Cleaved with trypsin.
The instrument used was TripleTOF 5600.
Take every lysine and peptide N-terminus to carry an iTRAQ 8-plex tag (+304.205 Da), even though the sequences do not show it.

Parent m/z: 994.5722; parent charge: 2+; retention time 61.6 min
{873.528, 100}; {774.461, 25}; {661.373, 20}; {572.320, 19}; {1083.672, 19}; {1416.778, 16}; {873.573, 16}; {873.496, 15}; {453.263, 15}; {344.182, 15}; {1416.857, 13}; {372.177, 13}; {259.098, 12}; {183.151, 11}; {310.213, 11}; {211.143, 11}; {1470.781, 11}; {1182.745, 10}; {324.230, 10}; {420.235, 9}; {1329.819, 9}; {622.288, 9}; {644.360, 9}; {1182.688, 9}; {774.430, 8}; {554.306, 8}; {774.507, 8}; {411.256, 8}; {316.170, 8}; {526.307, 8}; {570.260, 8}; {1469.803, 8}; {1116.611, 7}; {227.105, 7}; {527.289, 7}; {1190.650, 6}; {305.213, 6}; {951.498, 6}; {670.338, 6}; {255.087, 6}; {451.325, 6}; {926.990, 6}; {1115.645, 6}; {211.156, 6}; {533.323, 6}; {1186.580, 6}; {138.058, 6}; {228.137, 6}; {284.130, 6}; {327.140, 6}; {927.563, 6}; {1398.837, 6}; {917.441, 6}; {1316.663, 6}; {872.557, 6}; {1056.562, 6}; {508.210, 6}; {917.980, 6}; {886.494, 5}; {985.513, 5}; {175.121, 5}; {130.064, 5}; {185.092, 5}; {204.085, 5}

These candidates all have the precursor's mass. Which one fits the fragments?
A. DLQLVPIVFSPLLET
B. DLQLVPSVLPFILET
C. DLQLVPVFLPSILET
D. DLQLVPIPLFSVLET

DLQLVPIVFSPLLET (A).

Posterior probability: 0.99
Peak annotations: 185.092 internal SP, 211.143 internal PI, 305.213 tag ion, 310.213 internal LVP, 324.230 internal PLL, 344.182 y3-H2O, 420.235 b1, 533.323 b2, 572.320 y5, 644.360 b3-NH3, 661.373 b3, 774.461 b4, 873.528 b5, 1083.672 b7, 1115.645 y10, 1182.745 b8, 1329.819 b9, 1398.837 b10-H2O, 1416.857 b10